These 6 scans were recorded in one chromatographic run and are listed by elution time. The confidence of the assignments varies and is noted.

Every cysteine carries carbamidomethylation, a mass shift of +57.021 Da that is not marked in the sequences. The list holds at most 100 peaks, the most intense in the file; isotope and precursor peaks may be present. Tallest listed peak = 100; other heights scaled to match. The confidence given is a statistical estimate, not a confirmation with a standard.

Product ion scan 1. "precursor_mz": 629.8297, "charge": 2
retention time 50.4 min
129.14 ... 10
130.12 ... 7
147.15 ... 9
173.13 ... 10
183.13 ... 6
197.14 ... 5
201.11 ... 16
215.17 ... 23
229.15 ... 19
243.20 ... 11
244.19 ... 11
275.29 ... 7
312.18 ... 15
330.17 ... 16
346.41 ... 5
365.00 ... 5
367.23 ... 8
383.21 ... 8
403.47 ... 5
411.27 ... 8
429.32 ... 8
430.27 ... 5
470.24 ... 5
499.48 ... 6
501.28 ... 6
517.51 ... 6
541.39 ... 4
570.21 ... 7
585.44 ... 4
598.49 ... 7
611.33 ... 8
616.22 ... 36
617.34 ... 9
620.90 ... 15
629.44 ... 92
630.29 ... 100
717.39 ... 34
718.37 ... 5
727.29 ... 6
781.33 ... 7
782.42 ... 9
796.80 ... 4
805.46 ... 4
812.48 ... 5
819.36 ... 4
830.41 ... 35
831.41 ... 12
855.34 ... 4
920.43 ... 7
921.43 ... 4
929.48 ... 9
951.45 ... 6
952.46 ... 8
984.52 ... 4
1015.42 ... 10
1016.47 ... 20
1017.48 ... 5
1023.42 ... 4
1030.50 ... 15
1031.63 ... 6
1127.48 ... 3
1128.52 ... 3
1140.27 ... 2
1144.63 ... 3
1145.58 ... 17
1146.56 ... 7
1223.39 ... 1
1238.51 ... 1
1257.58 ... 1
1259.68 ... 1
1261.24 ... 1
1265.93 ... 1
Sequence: IDTVLTPS(fo)EQK - 0.85
Chemical formula: C54H91N13O21 | Bonds covered: 9 of 10 | Precursor neutral mass: 1257.645 Da
Peaks accounted for:
m/z 616.22: y5
m/z 830.41: y7
m/z 717.39: y6
m/z 229.15: b2
m/z 1145.58: y10
m/z 201.11: a2
m/z 330.17: b3
m/z 620.90: prec-H2O^2
m/z 312.18: b3-H2O
m/z 1030.50: y9
m/z 831.41: y7+i
m/z 129.14: y1-H2O
m/z 147.15: y1
m/z 617.34: y5+i
m/z 929.48: y8
m/z 429.32: b4
m/z 411.27: b4-H2O
m/z 1146.56: y10+i
m/z 275.29: y2
m/z 501.28: y4-H2O
m/z 1031.63: y9+i
m/z 718.37: y6+i
m/z 984.52: b9
m/z 855.34: b8

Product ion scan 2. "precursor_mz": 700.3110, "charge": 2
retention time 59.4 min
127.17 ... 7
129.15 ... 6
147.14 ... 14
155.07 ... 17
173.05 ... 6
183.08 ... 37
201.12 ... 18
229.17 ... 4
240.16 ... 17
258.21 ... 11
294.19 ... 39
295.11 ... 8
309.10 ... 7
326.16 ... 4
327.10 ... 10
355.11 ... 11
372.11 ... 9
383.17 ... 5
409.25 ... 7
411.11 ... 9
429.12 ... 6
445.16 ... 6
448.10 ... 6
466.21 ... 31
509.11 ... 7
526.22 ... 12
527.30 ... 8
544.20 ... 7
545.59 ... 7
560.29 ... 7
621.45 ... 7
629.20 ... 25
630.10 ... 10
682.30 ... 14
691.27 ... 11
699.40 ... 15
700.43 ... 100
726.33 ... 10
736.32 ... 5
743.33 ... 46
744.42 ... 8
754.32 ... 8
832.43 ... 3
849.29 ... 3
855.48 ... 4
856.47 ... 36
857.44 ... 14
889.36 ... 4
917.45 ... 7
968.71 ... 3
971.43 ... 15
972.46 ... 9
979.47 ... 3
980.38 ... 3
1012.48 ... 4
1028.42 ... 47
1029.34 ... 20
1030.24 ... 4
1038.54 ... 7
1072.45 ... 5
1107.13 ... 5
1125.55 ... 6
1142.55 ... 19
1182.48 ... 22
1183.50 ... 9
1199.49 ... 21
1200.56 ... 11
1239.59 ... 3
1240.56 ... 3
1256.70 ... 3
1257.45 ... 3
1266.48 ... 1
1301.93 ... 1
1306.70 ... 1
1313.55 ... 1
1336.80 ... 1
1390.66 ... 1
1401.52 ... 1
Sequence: (ac)-TGGNGDLNYGDFK - 0.65
Precursor neutral mass: 1398.607 Da
Peaks accounted for:
m/z 1028.42: y9
m/z 743.33: y6
m/z 294.19: y2
m/z 183.08: b2-H2O
m/z 856.47: y7
m/z 466.21: y4
m/z 629.20: y5
m/z 1182.48: y11-NH3
m/z 1199.49: y11
m/z 1029.34: y9+i
m/z 1142.55: y10
m/z 201.12: b2
m/z 240.16: b3-H2O
m/z 971.43: y8
m/z 857.44: y7+i
m/z 147.14: y1
m/z 526.22: b6-H2O
m/z 258.21: b3
m/z 355.11: b4-NH3
m/z 1200.56: y11+i
m/z 691.27: prec-H2O^2
m/z 630.10: y5+i
m/z 726.33: y6-NH3
m/z 1183.50: y11-NH3+i
m/z 372.11: b4
m/z 972.46: y8+i
m/z 411.11: b5-H2O
m/z 744.42: y6+i
m/z 754.32: b8-NH3
m/z 409.25: y3
m/z 917.45: b9-NH3
m/z 544.20: b6
m/z 1125.55: y10-NH3
m/z 173.05: a2
m/z 129.15: y1-H2O
m/z 429.12: b5
m/z 1239.59: y12-NH3
m/z 1256.70: y12

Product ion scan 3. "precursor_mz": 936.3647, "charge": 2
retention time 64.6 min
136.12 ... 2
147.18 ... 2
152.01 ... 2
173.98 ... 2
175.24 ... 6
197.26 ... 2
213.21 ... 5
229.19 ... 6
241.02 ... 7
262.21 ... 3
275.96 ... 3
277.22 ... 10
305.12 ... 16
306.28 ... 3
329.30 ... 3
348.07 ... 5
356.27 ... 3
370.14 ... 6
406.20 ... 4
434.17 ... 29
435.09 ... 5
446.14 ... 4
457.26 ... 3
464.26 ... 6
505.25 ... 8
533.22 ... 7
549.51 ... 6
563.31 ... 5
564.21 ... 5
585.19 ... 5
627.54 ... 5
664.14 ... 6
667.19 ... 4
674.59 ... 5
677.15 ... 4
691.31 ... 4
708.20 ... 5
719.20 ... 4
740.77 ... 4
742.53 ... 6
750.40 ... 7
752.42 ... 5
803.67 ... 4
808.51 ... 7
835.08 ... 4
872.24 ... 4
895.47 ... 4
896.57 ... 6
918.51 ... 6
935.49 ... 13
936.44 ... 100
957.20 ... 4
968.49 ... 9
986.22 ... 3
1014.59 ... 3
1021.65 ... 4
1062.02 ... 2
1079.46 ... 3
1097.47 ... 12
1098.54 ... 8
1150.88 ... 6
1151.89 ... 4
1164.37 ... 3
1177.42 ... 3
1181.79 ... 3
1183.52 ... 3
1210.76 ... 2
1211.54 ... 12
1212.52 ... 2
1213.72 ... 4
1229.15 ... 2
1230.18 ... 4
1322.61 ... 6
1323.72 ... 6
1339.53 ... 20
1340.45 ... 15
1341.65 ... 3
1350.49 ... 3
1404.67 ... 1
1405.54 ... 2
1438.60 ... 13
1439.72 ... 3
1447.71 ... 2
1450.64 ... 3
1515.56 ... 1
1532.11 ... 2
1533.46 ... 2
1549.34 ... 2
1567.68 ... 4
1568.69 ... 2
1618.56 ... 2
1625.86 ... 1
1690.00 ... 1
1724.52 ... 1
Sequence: (+26)-M(ox)MEVQNECMNVCER - 0.75; or (+26)-MM(ox)EVQNECMNVCER - 0.15
Precursor neutral mass: 1870.715 Da
Peaks accounted for (best match):
m/z 434.17: b3
m/z 1339.53: y10
m/z 305.12: b2
m/z 1340.45: y10+i
m/z 1438.60: y11
m/z 1211.54: y9
m/z 1097.47: y8
m/z 277.22: a2
m/z 968.49: y7
m/z 505.25: a4
m/z 1098.54: y8+i
m/z 533.22: b4
m/z 808.51: y6
m/z 464.26: y3
m/z 175.24: y1
m/z 549.51: y8^2
m/z 563.31: y4
m/z 435.09: b3+i
m/z 1567.68: y12
m/z 406.20: a3
m/z 1439.72: y11+i
m/z 1079.46: y8-H2O
m/z 1177.42: b9-H2O
m/z 1212.52: y9+i
m/z 173.98: b1

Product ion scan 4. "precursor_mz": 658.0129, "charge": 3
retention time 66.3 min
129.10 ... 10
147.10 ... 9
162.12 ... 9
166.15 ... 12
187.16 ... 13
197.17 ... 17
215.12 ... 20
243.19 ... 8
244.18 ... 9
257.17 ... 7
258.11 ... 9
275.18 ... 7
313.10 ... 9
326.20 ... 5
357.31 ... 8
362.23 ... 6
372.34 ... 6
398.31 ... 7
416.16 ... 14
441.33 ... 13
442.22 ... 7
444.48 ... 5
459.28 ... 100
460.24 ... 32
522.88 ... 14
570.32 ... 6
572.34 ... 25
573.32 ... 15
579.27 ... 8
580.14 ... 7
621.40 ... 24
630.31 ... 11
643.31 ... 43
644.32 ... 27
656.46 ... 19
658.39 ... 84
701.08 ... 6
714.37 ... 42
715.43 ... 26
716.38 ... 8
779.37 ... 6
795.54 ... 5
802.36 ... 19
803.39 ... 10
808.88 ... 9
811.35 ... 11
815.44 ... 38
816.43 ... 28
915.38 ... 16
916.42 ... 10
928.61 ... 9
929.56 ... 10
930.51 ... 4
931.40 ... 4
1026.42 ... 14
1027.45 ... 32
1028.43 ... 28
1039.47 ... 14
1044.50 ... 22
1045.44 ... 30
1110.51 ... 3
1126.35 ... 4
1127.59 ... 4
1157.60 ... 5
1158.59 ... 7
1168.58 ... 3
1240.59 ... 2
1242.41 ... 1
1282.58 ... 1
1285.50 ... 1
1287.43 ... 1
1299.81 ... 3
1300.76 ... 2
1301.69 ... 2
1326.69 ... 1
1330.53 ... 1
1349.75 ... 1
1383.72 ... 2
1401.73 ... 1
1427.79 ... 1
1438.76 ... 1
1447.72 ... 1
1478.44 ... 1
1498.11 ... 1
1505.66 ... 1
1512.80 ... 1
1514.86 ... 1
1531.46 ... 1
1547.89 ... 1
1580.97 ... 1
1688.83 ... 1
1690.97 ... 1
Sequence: (ac)-ATNSEKEIELTAALPSQK - 0.80
Precursor neutral mass: 1971.017 Da
Peaks accounted for:
m/z 459.28: y4
m/z 643.31: y6
m/z 714.37: y7
m/z 815.44: y8
m/z 460.24: y4+i
m/z 572.34: y5
m/z 1044.50: b9
m/z 215.12: b2
m/z 802.36: b7
m/z 197.17: b2-H2O
m/z 915.38: b8
m/z 416.16: b4
m/z 522.88: b9^2
m/z 1026.42: b9-H2O
m/z 187.16: a2
m/z 441.33: y4-H2O
m/z 630.31: b11^2
m/z 129.10: y1-H2O
m/z 803.39: b7+i
m/z 916.42: b8+i
m/z 147.10: y1
m/z 258.11: y2-NH3
m/z 928.61: y9
m/z 579.27: b10^2
m/z 275.18: y2
m/z 398.31: b4-H2O
m/z 257.17: y2-H2O
m/z 570.32: b10-H2O^2
m/z 701.08: b13^2
m/z 362.23: y3
m/z 779.37: y14^2
m/z 1157.60: b10
m/z 1299.81: y12
m/z 1240.59: b11-H2O
m/z 1300.76: y12+i
m/z 1427.79: y13

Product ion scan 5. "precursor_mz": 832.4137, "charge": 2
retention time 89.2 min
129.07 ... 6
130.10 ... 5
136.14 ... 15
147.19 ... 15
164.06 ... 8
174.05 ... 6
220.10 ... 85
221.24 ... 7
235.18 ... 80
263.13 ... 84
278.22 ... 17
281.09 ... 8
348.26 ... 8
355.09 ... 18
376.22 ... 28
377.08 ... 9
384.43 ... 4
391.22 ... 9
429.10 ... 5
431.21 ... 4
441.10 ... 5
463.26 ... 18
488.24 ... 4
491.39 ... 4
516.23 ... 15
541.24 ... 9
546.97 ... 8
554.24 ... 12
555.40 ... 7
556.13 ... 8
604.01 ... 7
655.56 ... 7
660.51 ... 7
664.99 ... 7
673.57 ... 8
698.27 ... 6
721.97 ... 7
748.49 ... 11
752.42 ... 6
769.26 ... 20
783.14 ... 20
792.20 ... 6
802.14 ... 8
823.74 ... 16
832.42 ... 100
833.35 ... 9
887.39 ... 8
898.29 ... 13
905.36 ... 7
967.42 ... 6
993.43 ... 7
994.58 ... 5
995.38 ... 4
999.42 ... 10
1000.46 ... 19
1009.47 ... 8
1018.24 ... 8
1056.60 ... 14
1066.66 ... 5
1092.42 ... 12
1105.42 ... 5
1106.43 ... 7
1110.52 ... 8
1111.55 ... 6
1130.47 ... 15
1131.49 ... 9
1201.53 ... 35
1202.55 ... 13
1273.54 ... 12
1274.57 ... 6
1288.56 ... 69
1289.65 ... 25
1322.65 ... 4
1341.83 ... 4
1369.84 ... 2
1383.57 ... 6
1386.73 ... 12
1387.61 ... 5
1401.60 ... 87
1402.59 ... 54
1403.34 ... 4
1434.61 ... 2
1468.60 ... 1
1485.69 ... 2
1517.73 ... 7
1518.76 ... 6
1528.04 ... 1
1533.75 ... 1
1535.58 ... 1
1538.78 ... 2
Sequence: (+26)-VHLSAMTENTYLMK - 0.75
Precursor neutral mass: 1662.813 Da
Peaks accounted for:
m/z 1401.60: y12
m/z 263.13: b2
m/z 235.18: a2
m/z 1288.56: y11
m/z 1402.59: y12+i
m/z 1201.53: y10
m/z 376.22: b3
m/z 1289.65: y11+i
m/z 769.26: y6
m/z 463.26: b4
m/z 278.22: y2
m/z 147.19: y1
m/z 136.14: Imm-Y
m/z 1130.47: y9
m/z 516.23: b5-H2O
m/z 898.29: y7
m/z 1202.55: y10+i
m/z 1386.73: b12
m/z 1273.54: b11
m/z 554.24: y4
m/z 1092.42: b10-H2O
m/z 999.42: y8
m/z 391.22: y3
m/z 377.08: b3+i
m/z 1131.49: y9+i
m/z 1110.52: b10
m/z 1009.47: b9
m/z 348.26: a3
m/z 1517.73: b13
m/z 129.07: y1-H2O
m/z 1274.57: b11+i
m/z 1383.57: y12-H2O
m/z 752.42: y6-NH3
m/z 1111.55: b10+i
m/z 1518.76: b13+i
m/z 1387.61: b12+i
m/z 491.39: y8-H2O^2
m/z 1538.78: y13

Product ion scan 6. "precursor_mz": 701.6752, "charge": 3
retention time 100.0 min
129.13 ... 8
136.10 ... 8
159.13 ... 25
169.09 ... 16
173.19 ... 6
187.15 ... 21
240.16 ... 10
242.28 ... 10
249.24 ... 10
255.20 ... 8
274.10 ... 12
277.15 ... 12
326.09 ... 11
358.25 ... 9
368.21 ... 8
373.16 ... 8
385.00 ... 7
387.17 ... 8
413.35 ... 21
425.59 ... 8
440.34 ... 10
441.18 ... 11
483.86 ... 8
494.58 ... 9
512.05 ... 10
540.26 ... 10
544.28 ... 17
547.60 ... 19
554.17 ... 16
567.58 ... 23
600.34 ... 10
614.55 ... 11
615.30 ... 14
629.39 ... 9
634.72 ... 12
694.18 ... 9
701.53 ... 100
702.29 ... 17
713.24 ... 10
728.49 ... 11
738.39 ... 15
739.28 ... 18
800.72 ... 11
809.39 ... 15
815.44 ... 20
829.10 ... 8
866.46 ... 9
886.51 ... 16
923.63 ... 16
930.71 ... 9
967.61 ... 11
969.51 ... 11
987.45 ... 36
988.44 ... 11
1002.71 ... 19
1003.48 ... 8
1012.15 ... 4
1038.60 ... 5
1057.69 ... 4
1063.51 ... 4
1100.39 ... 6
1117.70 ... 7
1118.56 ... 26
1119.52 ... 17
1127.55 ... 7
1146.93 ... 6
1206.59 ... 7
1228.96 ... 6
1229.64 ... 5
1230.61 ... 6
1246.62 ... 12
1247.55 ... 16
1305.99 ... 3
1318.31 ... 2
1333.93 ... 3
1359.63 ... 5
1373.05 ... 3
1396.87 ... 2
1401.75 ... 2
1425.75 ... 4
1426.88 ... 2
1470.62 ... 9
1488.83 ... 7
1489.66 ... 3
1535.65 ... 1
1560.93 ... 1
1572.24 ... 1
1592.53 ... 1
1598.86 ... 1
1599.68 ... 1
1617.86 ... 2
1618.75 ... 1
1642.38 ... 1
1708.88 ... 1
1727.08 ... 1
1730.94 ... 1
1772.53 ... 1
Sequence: VSADLET(fo)IQMTASLAMHEK - 0.85
Chemical formula: C88H147N23O32S2 | Bonds covered: 14 of 18 | Precursor neutral mass: 2102.004 Da
Peaks accounted for:
m/z 987.45: y9
m/z 1118.56: y10
m/z 159.13: a2
m/z 413.35: y3
m/z 187.15: b2
m/z 815.44: y7
m/z 1002.71: y18^2
m/z 1119.52: y10+i
m/z 544.28: y4
m/z 886.51: y8
m/z 923.63: y16^2
m/z 169.09: b2-H2O
m/z 809.39: y14^2
m/z 615.30: y5 or b6
m/z 1246.62: y11
m/z 988.44: y9+i
m/z 728.49: y6
m/z 540.26: y14^3
m/z 240.16: b3-H2O
m/z 600.34: b11-H2O^2
m/z 494.58: y9^2
m/z 373.16: b4
m/z 129.13: y1-H2O
m/z 1359.63: y12
m/z 1229.64: y11-NH3
m/z 1617.86: y14
m/z 1618.75: y14+i
m/z 1599.68: y14-H2O
m/z 1730.94: y15

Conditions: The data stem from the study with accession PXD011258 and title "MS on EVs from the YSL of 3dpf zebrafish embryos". Organism of origin: Danio rerio. The study characterises extracellular vesicles (exosomes) in zebrafish using CD63-pHluorin as a marker. EVs from cultured zebrafish fibroblasts were profiled first. Then EVs from dissociated 3 dpf embryos expressing CD63-pHluorin in the yolk syncytial layer were enriched by GFP-trap and compared with a background pull-down from non-expressing control embryos. Experimental condition: material: extracellular vesicles. Proteolysis was carried out with trypsin. The measurements used LTQ Orbitrap as the mass spectrometer and HCD for fragmentation. Low-resolution MS/MS; allow 0.5 m/z on fragment masses.